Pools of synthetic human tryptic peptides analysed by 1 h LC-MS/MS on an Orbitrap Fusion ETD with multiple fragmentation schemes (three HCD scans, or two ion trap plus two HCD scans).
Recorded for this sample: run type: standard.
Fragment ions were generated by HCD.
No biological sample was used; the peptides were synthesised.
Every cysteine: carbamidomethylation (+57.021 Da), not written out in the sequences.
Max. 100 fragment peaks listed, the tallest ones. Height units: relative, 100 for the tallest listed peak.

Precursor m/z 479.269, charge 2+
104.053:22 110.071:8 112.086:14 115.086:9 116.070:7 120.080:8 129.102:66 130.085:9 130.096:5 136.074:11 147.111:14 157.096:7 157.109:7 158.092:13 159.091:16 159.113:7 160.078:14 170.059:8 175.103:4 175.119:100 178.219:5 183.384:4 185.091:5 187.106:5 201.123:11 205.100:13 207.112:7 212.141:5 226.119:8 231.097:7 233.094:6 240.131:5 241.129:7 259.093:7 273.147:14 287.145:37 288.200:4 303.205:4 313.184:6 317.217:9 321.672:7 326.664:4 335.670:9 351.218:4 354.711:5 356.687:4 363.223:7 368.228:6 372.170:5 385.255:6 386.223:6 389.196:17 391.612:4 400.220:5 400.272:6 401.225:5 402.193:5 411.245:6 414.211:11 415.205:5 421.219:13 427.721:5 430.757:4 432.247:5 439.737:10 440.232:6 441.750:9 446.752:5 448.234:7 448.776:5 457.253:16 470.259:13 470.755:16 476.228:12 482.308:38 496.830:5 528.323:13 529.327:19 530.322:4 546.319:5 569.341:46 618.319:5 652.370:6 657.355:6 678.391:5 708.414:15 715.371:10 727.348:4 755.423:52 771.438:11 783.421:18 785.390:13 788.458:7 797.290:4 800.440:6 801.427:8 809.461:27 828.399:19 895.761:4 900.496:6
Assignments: 175.119 = y1, 288.200 = y2, 385.255 = y3, 482.308 = y4, 569.341 = y5, 363.223 = y6^2, 233.094 = b2, 389.196 = b3, 476.228 = b4, 287.145 = b5^2, 335.670 = b6^2, 783.421 = b7, 157.109 = y1-H2O, 158.092 = y1-NH3, 368.228 = y3-NH3, 708.414 = y6-NH3, 354.711 = y6-NH3^2, 809.461 = y7-NH3, 372.170 = b3-NH3, 326.664 = b6-H2O^2, 205.100 = a2, 448.234 = a4, 755.423 = a7, 470.259 = prec-H2O^2, 470.755 = prec-NH3^2, 104.053 = M immonium, 112.086 = R-NH3 immonium
Candidate: MTRSPPLR (confident)
Mods: none
Matched intensity: 46%
Neutral mass: 956.523 Da
Residues whose order the peaks leave open: M1-T2